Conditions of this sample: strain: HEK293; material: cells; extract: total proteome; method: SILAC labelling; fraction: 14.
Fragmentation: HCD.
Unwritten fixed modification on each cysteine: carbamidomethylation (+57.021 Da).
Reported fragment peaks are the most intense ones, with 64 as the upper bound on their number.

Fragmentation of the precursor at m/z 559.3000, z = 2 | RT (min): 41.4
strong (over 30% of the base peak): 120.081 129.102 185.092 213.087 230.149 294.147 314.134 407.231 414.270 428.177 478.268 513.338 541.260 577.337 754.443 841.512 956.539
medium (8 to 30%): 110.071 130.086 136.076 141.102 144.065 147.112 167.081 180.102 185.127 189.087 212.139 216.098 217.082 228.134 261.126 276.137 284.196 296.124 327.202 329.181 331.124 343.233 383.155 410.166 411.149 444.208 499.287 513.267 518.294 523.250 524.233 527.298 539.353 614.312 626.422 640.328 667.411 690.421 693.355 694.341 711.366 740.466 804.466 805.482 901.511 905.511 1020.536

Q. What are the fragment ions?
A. 147.112 = y1, 294.147 = y2, 407.231 = y3, 478.268 = y4, 577.337 = y5, 690.421 = y6, 804.466 = y7, 905.511 = y8, 1020.536 = y9, 213.087 = b2, 314.134 = b3, 428.177 = b4, 541.260 = b5, 640.328 = b6, 711.366 = b7, 129.102 = y1-H2O, 130.086 = y1-NH3, 230.149 = y2-CH4SO, 276.137 = y2-H2O, 343.233 = y3-CH4SO, 414.270 = y4-CH4SO, 513.338 = y5-CH4SO, 626.422 = y6-CH4SO, 740.466 = y7-CH4SO, 841.512 = y8-CH4SO, 956.539 = y9-CH4SO, 296.124 = b3-H2O, 410.166 = b4-H2O, 411.149 = b4-NH3, 523.250 = b5-H2O, 524.233 = b5-NH3, 693.355 = b7-H2O, 694.341 = b7-NH3, 185.092 = a2, 513.267 = a5, 527.298 = p-CH4SO^2, 185.127 = internal-AL, 189.087 = internal-DT-CO, 216.098 = internal-TN, 217.082 = internal-DT, 228.134 = internal-NL, 261.126 = internal-LM(ox), 284.196 = internal-LVA, 327.202 = internal-NLV, 329.181 = internal-TNL, 331.124 = internal-DTN, 444.208 = internal-DTNL

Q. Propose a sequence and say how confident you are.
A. PDTNLVALM(ox)K
Certainty: 99%